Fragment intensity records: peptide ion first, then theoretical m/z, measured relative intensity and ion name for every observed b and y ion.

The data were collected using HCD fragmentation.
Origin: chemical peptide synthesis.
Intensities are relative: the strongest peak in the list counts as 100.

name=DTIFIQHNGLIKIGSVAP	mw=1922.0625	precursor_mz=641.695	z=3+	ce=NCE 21
m/z  rel_int  Ion
116.071  100  y1
187.108  14  y2
217.082  10  b2
330.166  8  b3
603.354  9  y12++
723.925  12  y14++
797.459  39  y15++
854.001  14  y16++
868.988  23  b16++
904.507  94  b17++
904.525  94  y17++
1252.668  23  b11

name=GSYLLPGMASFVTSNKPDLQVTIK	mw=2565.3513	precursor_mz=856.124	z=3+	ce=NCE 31
m/z  rel_int  Ion
145.061  1  b2
147.113  6  y1
260.197  6  y2
308.124  78  b3
361.245  20  y3
421.208  81  b4
460.313  8  y4
534.292  21  b5
588.372  4  y5
672.380  1  y12++
701.456  10  y6
795.448  4  y14++
838.965  5  y15++
874.483  5  y16++
913.535  26  y8
940.003  2  y17++
968.514  6  y18++
1017.040  100  y19++
1041.630  5  y9
1073.583  12  y20++
1155.673  4  y10
1242.705  7  y11
1343.753  15  y12
1442.821  6  y13
1589.890  2  y14
1676.922  2  y15

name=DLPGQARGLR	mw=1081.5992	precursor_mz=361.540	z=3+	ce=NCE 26
m/z  rel_int  Ion
175.119  3  y1
229.118  3  b2
286.685  1  y5++
288.203  1  y2
345.224  1  y3
350.714  1  y6++
379.225  19  y7++
427.751  100  y8++
484.293  1  y9++
572.363  1  y5
757.443  1  y7

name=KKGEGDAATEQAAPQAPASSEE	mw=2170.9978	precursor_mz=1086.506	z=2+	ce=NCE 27
m/z  rel_int  Ion
148.060  1  y1
257.197  4  b2
277.103  1  y2
314.219  1  b3
364.135  1  y3
443.261  2  b4
451.167  4  y4
500.283  1  b5
522.204  1  y5
593.789  1  b12++
615.310  10  b6
619.257  100  y6
629.307  3  b13++
677.833  1  b14++
686.347  5  b7
690.294  28  y7
741.863  4  b15++
757.384  7  b8
777.381  14  b16++
818.353  2  y8
825.908  4  b17++
858.432  4  b9
861.426  14  b18++
904.942  11  b19++
915.405  92  y9
948.458  7  b20++
986.443  14  y10
987.474  9  b10
1012.980  14  b21++
1022.459  1  y21++
1057.480  3  y11
1115.533  7  b11
1185.538  2  y12
1186.570  13  b12
1257.607  51  b13
1314.581  1  y13
1354.660  1  b14
1482.718  2  b15
1553.755  4  b16

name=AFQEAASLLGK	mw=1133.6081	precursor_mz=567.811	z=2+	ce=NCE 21
m/z  rel_int  Ion
147.113  9  y1
204.134  25  y2
219.113  36  b2
317.218  11  y3
347.171  32  b3
430.302  6  y4
458.759  100  y9++
476.214  16  b4
517.334  22  y5
532.293  23  y10++
547.251  13  b5
588.372  33  y6
618.288  11  b6
659.409  30  y7
788.451  57  y8
916.510  44  y9
931.488  10  b9

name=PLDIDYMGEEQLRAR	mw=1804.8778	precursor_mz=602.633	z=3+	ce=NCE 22
m/z  rel_int  Ion
211.144  21  b2
326.171  8  b3
439.255  6  b4
545.277  3  y9++
554.282  5  b5
626.809  16  y10++
684.322  22  y11++
717.345  4  b6
740.864  23  y12++
798.378  100  y13++
854.920  25  y14++

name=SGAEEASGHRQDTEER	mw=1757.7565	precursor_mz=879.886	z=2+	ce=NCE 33
m/z  rel_int  Ion
145.061  4  b2
175.119  68  y1
216.098  9  b3
304.162  83  y2
345.140  6  b4
433.204  4  y3
474.183  4  b5
534.252  100  y4
535.752  7  y8++
545.220  4  b6
564.263  5  y9++
607.779  7  y10++
613.263  5  b12++
643.298  45  y11++
649.279  6  y5
707.819  36  y12++
728.308  7  b14++
772.340  4  y13++
777.337  10  y6
792.830  10  b15++
807.859  4  y14++
826.333  5  b9
836.370  4  y15++
982.434  11  b10
1110.492  14  b11
1127.519  5  y9
1225.519  71  b12
1455.609  25  b14
1584.652  23  b15

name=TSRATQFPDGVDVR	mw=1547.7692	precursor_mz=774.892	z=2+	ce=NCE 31
m/z  rel_int  Ion
175.119  9  y1
189.087  1  b2
274.187  100  y2
345.188  3  b3
389.214  1  y3
517.273  1  b5
545.304  29  y5
638.302  1  b12++
645.331  2  b6
757.384  10  y7
792.400  6  b7
904.452  3  y8
1004.480  31  b9
1032.511  2  y9
1061.501  1  b10
1133.559  3  y10
1160.569  2  b11
1204.596  4  y11
1275.596  55  b12
1374.665  2  b13

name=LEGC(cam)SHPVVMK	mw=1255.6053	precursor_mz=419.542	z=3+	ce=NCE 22
m/z  rel_int  Ion
147.113  6  y1
243.134  17  b2
278.153  6  y2
287.175  4  y5++
300.155  1  b3
342.642  1  b6++
355.705  1  y6++
377.222  2  y3
399.221  3  y7++
440.703  1  b8++
476.290  1  y4
479.236  3  y8++
490.237  2  b9++
507.747  100  y9++
555.757  1  b10++
572.268  54  y10++
573.343  12  y5
684.277  1  b6
710.402  3  y6
797.434  5  y7
957.464  1  y8

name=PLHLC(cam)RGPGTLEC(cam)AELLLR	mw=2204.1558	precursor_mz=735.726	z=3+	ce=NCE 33
m/z  rel_int  Ion
175.119  38  y1
211.144  12  b2
348.203  22  b3
401.287  9  y3
461.287  3  b4
514.371  16  y4
545.285  8  b10++
601.827  5  b11++
643.414  12  y5
666.348  38  b12++
686.369  4  y12++
714.451  17  y6
781.882  4  b14++
792.930  4  y14++
846.403  9  b15++
872.945  57  y15++
874.482  38  y7
902.945  4  b16++
929.487  100  y16++
998.017  79  y17++
1003.524  26  y8
1054.559  27  y18++
1116.608  9  y9
1428.752  6  y13

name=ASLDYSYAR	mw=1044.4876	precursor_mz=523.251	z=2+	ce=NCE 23
m/z  rel_int  Ion
159.076  23  b2
175.119  3  y1
246.156  4  y2
272.160  3  b3
330.161  2  y5++
387.187  19  b4
409.219  11  y3
444.217  34  y7++
487.733  11  y8++
496.251  40  y4
550.251  6  b5
637.283  2  b6
659.315  61  y5
774.342  100  y6
887.426  42  y7
974.458  8  y8